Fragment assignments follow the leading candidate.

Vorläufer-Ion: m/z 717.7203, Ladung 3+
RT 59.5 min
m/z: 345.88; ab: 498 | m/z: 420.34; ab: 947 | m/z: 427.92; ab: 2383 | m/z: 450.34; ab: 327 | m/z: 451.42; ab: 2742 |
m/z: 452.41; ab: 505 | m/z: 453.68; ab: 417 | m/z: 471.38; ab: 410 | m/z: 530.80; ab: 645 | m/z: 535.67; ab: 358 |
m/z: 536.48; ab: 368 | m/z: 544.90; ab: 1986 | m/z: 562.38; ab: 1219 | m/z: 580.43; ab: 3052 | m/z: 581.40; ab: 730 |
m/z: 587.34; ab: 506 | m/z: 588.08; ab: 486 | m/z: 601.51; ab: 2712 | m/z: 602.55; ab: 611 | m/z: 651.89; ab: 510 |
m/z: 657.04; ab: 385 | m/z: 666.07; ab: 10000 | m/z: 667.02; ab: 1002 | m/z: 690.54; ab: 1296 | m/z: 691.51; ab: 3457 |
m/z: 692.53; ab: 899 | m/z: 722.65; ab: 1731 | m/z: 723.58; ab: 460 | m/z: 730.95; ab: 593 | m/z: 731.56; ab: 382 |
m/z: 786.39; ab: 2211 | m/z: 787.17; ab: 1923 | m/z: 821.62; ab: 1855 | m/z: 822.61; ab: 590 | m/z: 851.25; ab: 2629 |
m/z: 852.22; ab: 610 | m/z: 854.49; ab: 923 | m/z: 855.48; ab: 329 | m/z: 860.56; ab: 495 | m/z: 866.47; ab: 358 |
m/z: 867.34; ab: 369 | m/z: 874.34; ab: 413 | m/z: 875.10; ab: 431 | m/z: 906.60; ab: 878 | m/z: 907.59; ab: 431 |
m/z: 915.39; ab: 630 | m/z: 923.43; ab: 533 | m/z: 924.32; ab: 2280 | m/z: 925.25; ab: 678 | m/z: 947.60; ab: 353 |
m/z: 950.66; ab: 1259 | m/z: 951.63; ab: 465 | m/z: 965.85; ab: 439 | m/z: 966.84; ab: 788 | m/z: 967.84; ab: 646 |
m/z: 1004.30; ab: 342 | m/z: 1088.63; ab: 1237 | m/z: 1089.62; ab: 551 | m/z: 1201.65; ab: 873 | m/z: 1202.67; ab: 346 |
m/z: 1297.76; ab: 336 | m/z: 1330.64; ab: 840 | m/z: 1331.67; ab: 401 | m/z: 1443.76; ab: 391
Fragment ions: 666.07 = b8^2, 691.51 = y3-NH3, 580.43 = y2, 451.42 = y1, 601.51 = b7^2, 851.25 = b11^2, 427.92 = b4^2, 786.39 = b10^2, 544.90 = b6^2, 821.62 = y4, 722.65 = b9^2, 690.54 = y3-H2O, 950.66 = y5, 1088.63 = b6, 562.38 = y2-H2O, 420.34 = b1, 854.49 = b4, 692.53 = y3-NH3 iso1, 1201.65 = b7, 1330.64 = b8, 581.40 = y2 iso1, 822.61 = y4 iso1, 1089.62 = b6 iso1, 452.41 = y1 iso1, 951.63 = y5 iso1, 471.38 = b5^2, 1331.67 = b8 iso1, 1443.76 = b9, 657.04 = b8-H2O^2, 866.47 = y11^2, 1202.67 = b7 iso1, 1297.76 = y8, 855.48 = b4 iso1
Likeliest peptide: [iTRAQ8plex]-DRYDSFIELQEK[iTRAQ8plex] - high, 99%
Modifications: an iTRAQ 8-plex tag on the N-terminus and an iTRAQ 8-plex tag on K12
Calculated monoisotopic mass: 2150.1469 Da
Mass error: -3.6 ppm
Matched intensity: 72%
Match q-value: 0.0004
Observed mass: 2150.139 Da

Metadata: Organism(s): Rattus rattus. Sample details: material: INS-1E insulinoma cells; strain: INS-1E. Enzyme: trypsin. MS2 spectra: CID, acquired on LTQ Orbitrap Velos. The fragment scans are low resolution (about ±0.5 m/z).